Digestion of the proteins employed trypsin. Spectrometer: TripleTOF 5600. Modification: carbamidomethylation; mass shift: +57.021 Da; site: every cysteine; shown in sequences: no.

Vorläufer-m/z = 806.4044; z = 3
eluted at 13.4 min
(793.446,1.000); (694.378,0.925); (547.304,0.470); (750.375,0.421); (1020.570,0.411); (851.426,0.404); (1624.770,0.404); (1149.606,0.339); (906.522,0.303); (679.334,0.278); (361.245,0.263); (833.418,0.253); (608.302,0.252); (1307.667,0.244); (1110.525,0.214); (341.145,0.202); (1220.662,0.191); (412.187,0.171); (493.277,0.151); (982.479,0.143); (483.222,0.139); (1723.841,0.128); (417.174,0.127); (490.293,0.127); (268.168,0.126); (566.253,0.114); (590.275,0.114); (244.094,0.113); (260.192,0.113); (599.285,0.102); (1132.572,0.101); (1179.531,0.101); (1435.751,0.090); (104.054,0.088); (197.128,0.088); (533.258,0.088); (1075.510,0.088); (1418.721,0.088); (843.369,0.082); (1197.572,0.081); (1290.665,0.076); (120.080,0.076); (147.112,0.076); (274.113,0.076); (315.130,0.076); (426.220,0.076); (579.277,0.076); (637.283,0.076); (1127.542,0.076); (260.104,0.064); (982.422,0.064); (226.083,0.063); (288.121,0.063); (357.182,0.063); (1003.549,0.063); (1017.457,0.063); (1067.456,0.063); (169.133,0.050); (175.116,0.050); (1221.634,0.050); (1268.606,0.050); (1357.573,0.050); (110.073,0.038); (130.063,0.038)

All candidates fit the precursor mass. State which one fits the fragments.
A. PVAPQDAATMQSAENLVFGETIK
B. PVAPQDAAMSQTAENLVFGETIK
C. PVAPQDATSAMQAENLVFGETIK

Candidate A, PVAPQDAATMQSAENLVFGETIK.

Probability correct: 0.99
Labelled peaks: y7 = 793.446, y6 = 694.378, y5 = 547.304, b8 = 750.375, y9 = 1020.570, b9 = 851.426, b16 = 1624.770, y10 = 1149.606, y8 = 906.522, b7 = 679.334, y3 = 361.245, b9-H2O = 833.418, b6 = 608.302, y12 = 1307.667, b11 = 1110.525, PQD internal = 341.145, y11 = 1220.662, b5 = 493.277, b10 = 982.479, PQDAA internal = 483.222, b17 = 1723.841, y4 = 490.293, b3 = 268.168, QD internal = 244.094, y2 = 260.192, y10-NH3 = 1132.572, b12-H2O = 1179.531, y13 = 1435.751, immonium M = 104.054, b2 = 197.128, y20++ = 1075.510, y13-NH3 = 1418.721, b12 = 1197.572, y12-NH3 = 1290.665, immonium F = 120.080, y1 = 147.112, QDA internal = 315.130, MQ internal = 260.104, SAE internal = 288.121, y9-NH3 = 1003.549, a2 = 169.133, b13 = 1268.606